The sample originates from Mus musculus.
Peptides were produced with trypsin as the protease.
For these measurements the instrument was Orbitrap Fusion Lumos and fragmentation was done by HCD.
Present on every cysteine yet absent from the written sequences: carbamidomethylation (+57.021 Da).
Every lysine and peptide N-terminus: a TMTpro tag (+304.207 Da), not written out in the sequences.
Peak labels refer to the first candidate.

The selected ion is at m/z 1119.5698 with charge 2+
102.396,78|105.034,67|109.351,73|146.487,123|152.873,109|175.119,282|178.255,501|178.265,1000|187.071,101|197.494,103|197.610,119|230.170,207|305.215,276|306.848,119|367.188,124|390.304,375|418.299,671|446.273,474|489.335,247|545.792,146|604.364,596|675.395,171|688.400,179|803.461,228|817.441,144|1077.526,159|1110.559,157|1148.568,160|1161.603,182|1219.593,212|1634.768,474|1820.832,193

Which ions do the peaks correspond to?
[(175.119, "y1"), (187.071, "int. AD"), (305.215, "whole tag"), (390.304, "a1"), (418.299, "b1"), (446.273, "y4"), (489.335, "b2"), (604.364, "b3"), (675.395, "b4"), (688.400, "y6"), (803.461, "b5"), (817.441, "y7"), (1077.526, "y9"), (1110.559, "p-H2O 2+"), (1148.568, "y10"), (1161.603, "b9"), (1219.593, "y11"), (1634.768, "y15"), (1820.832, "y17")]

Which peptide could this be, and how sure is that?
LADAQSEAAMEEIEATVR (firm, 99%)

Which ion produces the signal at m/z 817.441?
Identity of m/z 817.441: y7 - the last 7 residues (EIEATVR), charge 1+.

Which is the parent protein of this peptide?
Iron-sulfur cluster co-chaperone protein HscB (Hscb, Q8K3A0), residues 171 to 188.

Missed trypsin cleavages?
Missed sites: 0.

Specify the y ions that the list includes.
y1, y4, y6, y7, y9, y10, y11, y15 and y17.